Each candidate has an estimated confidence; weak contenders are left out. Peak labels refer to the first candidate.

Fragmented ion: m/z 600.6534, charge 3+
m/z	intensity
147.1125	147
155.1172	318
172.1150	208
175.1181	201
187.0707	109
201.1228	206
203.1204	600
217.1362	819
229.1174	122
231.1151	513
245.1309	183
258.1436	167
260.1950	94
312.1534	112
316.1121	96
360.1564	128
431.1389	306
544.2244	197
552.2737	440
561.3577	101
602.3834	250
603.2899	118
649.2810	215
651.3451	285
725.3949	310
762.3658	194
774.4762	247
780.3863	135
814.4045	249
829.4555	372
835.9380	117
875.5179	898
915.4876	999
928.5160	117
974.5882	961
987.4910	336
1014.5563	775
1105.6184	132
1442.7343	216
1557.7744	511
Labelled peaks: y1 = 147.1125, y7 = 829.4555, y8 = 928.5160
Candidate: [+26.0157]-QFASQANVVGPWIQTK (prob. 0.35); or anything else (prob. 0.65)
Neutral mass: 1798.938 Da

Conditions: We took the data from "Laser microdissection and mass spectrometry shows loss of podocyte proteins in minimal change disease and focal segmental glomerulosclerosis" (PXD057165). Sample species: Homo sapiens. The sample was digested using trypsin. Instrument for these spectra: Q Exactive.